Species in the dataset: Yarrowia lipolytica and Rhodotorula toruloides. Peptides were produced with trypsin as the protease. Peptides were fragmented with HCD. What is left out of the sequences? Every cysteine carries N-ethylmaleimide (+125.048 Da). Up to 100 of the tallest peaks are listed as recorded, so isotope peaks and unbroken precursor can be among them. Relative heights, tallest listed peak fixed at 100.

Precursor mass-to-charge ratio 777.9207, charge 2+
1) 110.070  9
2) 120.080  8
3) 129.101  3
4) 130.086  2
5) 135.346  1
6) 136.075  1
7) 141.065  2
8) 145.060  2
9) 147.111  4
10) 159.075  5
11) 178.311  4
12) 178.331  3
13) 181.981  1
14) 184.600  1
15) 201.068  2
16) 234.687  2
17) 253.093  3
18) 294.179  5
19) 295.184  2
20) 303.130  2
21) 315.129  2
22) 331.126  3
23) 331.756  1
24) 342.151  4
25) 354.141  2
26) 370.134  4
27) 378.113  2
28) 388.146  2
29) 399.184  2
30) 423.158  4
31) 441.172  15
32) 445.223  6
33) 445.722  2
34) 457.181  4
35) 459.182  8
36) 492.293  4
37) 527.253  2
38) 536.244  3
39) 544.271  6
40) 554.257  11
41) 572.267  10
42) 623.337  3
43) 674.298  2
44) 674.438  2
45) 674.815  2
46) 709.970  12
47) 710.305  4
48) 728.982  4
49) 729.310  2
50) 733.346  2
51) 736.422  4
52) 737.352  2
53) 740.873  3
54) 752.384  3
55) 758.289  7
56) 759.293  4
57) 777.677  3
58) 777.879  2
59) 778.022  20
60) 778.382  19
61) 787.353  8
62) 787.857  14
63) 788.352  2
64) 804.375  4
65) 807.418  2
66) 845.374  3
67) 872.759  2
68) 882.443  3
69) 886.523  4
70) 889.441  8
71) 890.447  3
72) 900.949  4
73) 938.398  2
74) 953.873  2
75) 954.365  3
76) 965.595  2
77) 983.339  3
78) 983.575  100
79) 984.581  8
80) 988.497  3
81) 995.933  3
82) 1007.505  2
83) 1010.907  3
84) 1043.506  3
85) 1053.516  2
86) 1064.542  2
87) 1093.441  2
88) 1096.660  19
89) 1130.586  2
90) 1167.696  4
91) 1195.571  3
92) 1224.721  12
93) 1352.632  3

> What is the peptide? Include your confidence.
SGN[Deamidated]AGALPPDLSLITK
Conf.: 0.95

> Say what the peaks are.
129.101  y1-H2O
130.086  y1-NH3
145.060  b2
147.111  y1
303.130  a4
315.129  int. N[Deamidated]AGA
331.126  b4
370.134  b5-H2O
388.146  b5
441.172  b6-H2O
459.182  b6
492.293  y9(2+)
544.271  a7
554.257  b7-H2O
572.267  b7
623.337  int. PPDLSL
674.438  y6
886.523  y8
983.575  y9
984.581  y9+i
1096.660  y10
1167.696  y11
1224.721  y12

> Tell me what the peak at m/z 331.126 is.
The signal at m/z 331.126 is annotated b4: the first 4 residues (SGNA), charge 1+.